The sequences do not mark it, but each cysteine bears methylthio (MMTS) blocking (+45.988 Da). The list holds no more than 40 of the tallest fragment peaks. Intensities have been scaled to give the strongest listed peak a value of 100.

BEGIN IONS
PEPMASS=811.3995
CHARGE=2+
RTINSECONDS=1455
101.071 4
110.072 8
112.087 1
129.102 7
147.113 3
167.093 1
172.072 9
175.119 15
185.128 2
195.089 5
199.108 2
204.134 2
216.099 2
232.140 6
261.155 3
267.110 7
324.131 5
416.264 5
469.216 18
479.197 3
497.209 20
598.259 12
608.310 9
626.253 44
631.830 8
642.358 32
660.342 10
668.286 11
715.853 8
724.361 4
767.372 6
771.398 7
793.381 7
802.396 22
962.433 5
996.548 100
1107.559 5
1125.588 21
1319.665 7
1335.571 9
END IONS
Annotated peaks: 175.12: y1 +R, 416.26: y3 +QL, 642.36: y5 +PE, 771.40: y6 +E, 996.55: y8 +PK, 1125.59: y9 +E, 631.83: y10²⁺ +H, 1319.67: y11 +G, 660.34: y11²⁺, 724.36: y12²⁺ +Q, 497.21: b5, 626.25: b6 +E, 715.85: y12-NH3²⁺, 479.20: b5-H2O, 962.43: b9-H2O, 469.22: a5, 598.26: a6, 802.40: prec-H2O²⁺, 167.09: int(GH-CO), 195.09: int(GH), 216.10: int(SQ), 267.11: int(HE), 324.13: int(GHE), 101.07: imm(Q), 110.07: imm(H), 112.09: imm(R-NH3)
Best hit: SSQGHEPKEPEQLR [99%]
PTMs: none; Monoisotopic mass: 1620.7856 Da; Error: -0.7 ppm; Bonds covered: 9 of 13; Protein match: Heteroous nuclear ribonucleoprotein A3 (HNRNPA3, A0A8V0ZQZ3); Location: 20-33; Taxon: Gallus gallus; Neutral mass: 1620.784 Da; Residues the ladder does not order: P7-K8, P10-E11, Q12-L13

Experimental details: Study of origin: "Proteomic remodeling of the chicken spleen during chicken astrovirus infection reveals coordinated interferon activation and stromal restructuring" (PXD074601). Sample species: Gallus gallus. Sample details: strain: specific-pathogen-free White Leghorn; material: spleen; time: 4 days post-infection. The proteins had been digested by trypsin. Measured on Q Exactive.